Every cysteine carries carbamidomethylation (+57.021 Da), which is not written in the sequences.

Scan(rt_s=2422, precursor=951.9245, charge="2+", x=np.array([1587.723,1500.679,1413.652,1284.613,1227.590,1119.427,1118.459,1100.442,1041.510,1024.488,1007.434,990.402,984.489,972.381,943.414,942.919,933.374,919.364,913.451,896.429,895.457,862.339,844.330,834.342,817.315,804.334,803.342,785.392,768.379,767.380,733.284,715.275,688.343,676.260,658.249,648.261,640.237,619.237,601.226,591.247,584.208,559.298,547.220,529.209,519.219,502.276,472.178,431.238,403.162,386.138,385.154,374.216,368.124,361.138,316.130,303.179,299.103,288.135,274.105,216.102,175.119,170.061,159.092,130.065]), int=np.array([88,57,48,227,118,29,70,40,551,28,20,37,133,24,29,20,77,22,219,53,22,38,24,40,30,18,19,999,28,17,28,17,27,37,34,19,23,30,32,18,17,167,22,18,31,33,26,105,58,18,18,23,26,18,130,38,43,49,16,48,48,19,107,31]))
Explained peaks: y1 +R = 175.119 | y2 +Q = 303.179 | y3 +A = 374.216 | y4 +G = 431.238 | y5 +A = 502.276 | y6 +G = 559.298 | y7 +E = 688.343 | y8 +P = 785.392 | y9 +Q = 913.451 | y10 +A = 984.489 | y11 +G = 1041.510 | y12 +W = 1227.590 | y13 +G = 1284.613 | y14 +E = 1413.652 | y15 +S = 1500.679 | y16 +S = 1587.723 | b2 +WE = 316.130 | b3 +S = 403.162 | b5 +SE = 619.237 | b6 +G = 676.260 | b7 +W = 862.339 | b8 +G = 919.364 | b9 +A = 990.402 | b10 +Q = 1118.459 | y8-18 = 767.380 | y9-17 = 896.429 | y11-17 = 1024.488 | b3-18 = 385.154 | b5-18 = 601.226 | b6-18 = 658.249 | b7-18 = 844.330 | b9-18 = 972.381 | b10-18 = 1100.442 | a2 = 288.135 | a5 = 591.247 | a6 = 648.261 | a7 = 834.342 | p-18^2 = 942.919 | p-17^2 = 943.414 | internal-SEG = 274.105 | internal-SSEG = 361.138 | Imm-W = 159.092
Possible sequences:
#1 WESSEGWGAQPEGAGAQR: 99%
Monoisotopic mass: 1901.8293 Da
Matched intensity: 86%
Bond coverage: 16 of 17
Taxon: Homo sapiens

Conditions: The sample under study is from Homo sapiens. For these spectra the fragmentation method was HCD.